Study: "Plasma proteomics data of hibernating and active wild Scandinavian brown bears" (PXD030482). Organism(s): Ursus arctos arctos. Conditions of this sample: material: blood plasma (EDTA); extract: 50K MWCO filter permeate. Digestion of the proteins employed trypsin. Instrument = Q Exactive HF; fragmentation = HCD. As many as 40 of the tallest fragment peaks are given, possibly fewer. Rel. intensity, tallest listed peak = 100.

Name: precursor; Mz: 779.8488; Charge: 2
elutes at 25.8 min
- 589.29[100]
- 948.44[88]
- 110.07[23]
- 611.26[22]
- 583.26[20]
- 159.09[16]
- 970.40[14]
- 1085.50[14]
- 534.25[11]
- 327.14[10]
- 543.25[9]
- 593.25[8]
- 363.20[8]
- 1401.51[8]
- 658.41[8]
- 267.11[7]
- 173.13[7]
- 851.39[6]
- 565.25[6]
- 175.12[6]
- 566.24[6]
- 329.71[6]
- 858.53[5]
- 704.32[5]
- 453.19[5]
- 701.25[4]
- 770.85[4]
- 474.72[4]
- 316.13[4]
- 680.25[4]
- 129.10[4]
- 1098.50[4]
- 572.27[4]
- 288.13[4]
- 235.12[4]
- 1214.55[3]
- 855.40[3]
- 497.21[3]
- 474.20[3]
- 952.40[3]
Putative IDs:
1) GTWEHPFDPESTR: 0.99
Explained intensity: 86%
Backbone bonds with an ion: 8 of 12
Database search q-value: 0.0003
Order not shown by the fragments: G1-W3, P9-E10, S11-T12
Peaks accounted for: Imm-H = 110.07, Imm-W = 159.09, y1 = 175.12, HP internal = 235.12, EH internal = 267.11, TW internal = 288.13, WE internal = 316.13, b3-H2O = 327.14, y3 = 363.20, WEH internal = 453.19, b4 = 474.20, y8++ = 474.72, HPFD internal = 497.21, y9-H2O++ = 534.25, y9++ = 543.25, y5-NH3 = 572.27, a5 = 583.26, y5 = 589.29, b5-H2O = 593.25, b5 = 611.26, y6 = 704.32, prec-H2O++ = 770.85, y7 = 851.39, y8 = 948.44, b8-H2O = 952.40, b8 = 970.40, y9 = 1085.50, y10 = 1214.55